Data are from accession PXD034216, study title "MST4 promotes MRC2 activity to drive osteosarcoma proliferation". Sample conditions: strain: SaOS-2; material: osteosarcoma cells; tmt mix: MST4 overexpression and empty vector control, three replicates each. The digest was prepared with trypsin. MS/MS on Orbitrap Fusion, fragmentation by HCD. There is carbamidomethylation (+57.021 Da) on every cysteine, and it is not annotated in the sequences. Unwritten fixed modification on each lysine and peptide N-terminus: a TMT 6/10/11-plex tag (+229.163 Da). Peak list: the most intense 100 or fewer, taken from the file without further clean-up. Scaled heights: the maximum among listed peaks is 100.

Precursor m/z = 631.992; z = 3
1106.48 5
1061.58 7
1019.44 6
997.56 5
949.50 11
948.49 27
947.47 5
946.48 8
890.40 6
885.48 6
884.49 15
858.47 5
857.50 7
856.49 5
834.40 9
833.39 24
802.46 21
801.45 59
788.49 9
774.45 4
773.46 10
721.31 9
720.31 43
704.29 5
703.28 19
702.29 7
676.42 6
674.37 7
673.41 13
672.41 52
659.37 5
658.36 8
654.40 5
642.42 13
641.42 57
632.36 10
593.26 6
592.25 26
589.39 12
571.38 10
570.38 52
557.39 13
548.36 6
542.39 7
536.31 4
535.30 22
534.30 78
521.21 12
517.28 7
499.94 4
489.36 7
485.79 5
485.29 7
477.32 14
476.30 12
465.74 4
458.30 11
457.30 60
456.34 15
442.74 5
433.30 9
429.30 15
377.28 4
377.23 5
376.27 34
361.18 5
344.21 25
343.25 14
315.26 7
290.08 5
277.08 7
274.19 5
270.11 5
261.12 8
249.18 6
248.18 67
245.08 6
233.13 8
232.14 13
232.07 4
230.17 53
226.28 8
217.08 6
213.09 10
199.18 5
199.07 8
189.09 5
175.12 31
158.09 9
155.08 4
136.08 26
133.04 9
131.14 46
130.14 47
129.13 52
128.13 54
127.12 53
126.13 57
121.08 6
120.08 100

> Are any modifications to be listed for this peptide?
Yes. Modification(s): oxidation on M6.

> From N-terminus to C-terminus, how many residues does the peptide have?
Peptide length = 14 residues.

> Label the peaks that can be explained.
[(175.12, "y1 +R"), (232.14, "y2 +G"), (361.18, "y3 +E"), (521.21, "y4 +C"), (592.25, "y5 +A"), (720.31, "y6 +Q"), (833.39, "y7 +L"), (946.48, "y8 +L"), (343.25, "b1 +I"), (456.34, "b2 +L"), (557.39, "b3 +T"), (672.41, "b4 +D"), (801.45, "b5 +E"), (948.49, "b6 +M[+15.9949]"), (1061.58, "b7 +L"), (158.09, "y1-NH3"), (702.29, "y6-H2O"), (703.28, "y6-NH3"), (654.40, "b4-H2O"), (884.49, "b6-CH4SO"), (315.26, "a1"), (773.46, "a5"), (133.04, "imm. C(cam)"), (230.17, "intact tag"), (126.13, "reporter"), (127.12, "reporter"), (128.13, "reporter"), (129.13, "reporter"), (130.14, "reporter"), (131.14, "reporter"), (593.26, "y5 isotope"), (673.41, "b4 isotope"), (704.29, "y6-NH3 isotope"), (721.31, "y6 isotope"), (802.46, "b5 isotope"), (834.40, "y7 isotope"), (949.50, "b6 isotope")]

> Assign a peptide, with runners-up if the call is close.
{"ILTDEM[+15.9949]LLQACEGR": 0.99}

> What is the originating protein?
G patch domain-containing protein 4 (GPATCH4, Q5T3I0), residues 142 to 155.

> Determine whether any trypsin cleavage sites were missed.
Missed sites: 0.

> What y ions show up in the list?
y1, y2, y3, y4, y5, y6, y7 and y8.